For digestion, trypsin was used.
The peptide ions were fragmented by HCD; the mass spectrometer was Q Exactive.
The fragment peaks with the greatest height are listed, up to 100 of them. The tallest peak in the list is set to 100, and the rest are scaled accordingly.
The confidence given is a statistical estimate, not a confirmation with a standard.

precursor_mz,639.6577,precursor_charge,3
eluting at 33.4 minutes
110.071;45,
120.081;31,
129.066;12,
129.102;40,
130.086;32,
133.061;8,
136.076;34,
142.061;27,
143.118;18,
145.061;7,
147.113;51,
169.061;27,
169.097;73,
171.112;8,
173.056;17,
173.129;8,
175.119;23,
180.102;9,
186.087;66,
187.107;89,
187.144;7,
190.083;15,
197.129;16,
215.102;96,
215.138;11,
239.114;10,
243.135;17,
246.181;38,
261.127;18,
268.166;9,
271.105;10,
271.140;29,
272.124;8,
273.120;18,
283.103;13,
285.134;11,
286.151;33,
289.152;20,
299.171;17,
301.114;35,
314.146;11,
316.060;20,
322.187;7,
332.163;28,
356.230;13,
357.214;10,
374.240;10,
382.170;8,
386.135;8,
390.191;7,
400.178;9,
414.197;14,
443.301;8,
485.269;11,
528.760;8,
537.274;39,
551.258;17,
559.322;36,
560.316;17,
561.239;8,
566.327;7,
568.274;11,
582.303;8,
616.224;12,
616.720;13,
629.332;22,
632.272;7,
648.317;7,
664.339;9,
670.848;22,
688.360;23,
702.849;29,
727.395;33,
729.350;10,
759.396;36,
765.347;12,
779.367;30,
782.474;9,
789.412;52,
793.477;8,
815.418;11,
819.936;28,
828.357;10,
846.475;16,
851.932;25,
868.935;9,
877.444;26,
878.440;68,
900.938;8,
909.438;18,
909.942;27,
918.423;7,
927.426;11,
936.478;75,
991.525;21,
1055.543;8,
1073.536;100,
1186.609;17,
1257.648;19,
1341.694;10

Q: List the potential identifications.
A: VDGQLM[Oxidation]AIHFTEGQQVK - 0.90 or VDGQLM[Oxidation]ALHFTEGQQVK - 0.10

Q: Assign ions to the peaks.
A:
* 1073.536 = y9
* 215.102 = b2
* 187.107 = a2
* 936.478 = y8
* 186.087 = internal-GQ
* 789.412 = y7
* 147.113 = y1
* 110.071 = immonium H
* 129.102 = y1-18
* 537.274 = y9^2+
* 246.181 = y2
* 559.322 = y5
* 759.396 = y13^2+
* 301.114 = internal-DGQ
* 727.395 = y13-64^2+
* 130.086 = y1-17
* 120.081 = immonium F
* 702.849 = y12^2+
* 332.163 = internal-LM[Oxidation]A
* 819.936 = y15-64^2+
* 909.942 = y16^2+ isotope
* 877.444 = y16-64^2+
* 851.932 = y15^2+
* 688.360 = y6
* 629.332 = y11^2+
* 670.848 = y12-64^2+
* 1257.648 = y11
* 909.438 = y16^2+
* 261.127 = internal-LM[Oxidation]
* 1186.609 = y10
* 173.056 = internal-DG
* 243.135 = y4-17^2+
* 299.171 = internal-GQL
* 414.197 = internal-DGQL
* 356.230 = y3-18
* 285.134 = internal-HF
* 314.146 = internal-GQQ
* 485.269 = y4-17
* 374.240 = y3
* 357.214 = y3-17
* 400.178 = b4
* 272.124 = b3
* 900.938 = y16-17^2+
* 382.170 = b4-18
* 528.760 = y9-17^2+
* 1055.543 = y9-18
* 145.061 = internal-DG-28
* 322.187 = internal-AIH

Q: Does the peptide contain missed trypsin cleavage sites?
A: There are none.

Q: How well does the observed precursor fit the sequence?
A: We calculate m/z 639.6560, so the error is +2.6 ppm.

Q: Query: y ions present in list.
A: y1, y2, y3, y5, y6, y7, y8, y9, y10, y11, y12, y13, y15 and y16.